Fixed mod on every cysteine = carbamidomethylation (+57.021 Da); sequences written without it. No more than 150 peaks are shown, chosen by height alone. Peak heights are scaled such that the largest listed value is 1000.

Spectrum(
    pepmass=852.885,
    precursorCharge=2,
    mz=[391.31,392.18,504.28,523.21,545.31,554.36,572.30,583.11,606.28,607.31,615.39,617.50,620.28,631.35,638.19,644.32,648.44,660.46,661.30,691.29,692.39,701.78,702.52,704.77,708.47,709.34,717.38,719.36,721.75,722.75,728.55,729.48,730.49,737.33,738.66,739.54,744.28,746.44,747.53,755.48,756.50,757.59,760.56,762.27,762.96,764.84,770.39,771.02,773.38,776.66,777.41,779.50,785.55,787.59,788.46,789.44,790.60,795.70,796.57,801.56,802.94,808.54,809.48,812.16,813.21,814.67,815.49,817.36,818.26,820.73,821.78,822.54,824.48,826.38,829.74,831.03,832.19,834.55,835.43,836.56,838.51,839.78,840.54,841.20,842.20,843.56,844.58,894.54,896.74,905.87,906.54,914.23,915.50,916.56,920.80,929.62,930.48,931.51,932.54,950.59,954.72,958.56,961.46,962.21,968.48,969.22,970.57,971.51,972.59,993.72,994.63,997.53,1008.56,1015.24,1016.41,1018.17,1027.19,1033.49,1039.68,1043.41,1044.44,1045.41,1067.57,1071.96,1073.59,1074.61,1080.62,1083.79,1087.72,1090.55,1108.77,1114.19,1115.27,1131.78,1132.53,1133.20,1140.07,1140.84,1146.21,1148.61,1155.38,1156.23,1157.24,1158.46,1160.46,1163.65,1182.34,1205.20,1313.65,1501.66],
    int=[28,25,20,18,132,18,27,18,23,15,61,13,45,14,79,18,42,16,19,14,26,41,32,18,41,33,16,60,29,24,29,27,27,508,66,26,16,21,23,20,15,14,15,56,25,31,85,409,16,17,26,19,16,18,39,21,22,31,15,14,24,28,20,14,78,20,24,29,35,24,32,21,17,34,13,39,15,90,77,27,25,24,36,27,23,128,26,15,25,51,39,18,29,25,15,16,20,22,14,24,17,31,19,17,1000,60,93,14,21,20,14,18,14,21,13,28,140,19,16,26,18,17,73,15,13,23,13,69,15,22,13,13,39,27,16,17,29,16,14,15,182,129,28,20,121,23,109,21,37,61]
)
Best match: DFEMDVPYYPMIGK (99%)
Mods: none; Explained intensity: 34%; Order not shown by the fragments: D1-E3, M4-D5, P7-Y8, P10-I12, G13-K14
Fragment matches: 392.18 -> b3; 545.31 -> y5; 620.28 -> b5-H2O; 638.19 -> b5; 708.47 -> y6; 719.36 -> b6-H2O; 737.33 -> b6; 843.56 -> precursor-H2O^2; 968.48 -> y8; 1067.57 -> y9; 1160.46 -> b9; 1313.65 -> y11; 1501.66 -> b12

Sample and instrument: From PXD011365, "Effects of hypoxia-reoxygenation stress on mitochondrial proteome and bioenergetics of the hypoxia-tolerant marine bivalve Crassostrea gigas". Species of origin: Magallana gigas. Experimental condition: material: gill mitochondria; extract: phosphoprotein-enriched mitochondrial proteins. Proteins were digested with trypsin. Fragment m/z values are accurate only to about 0.5.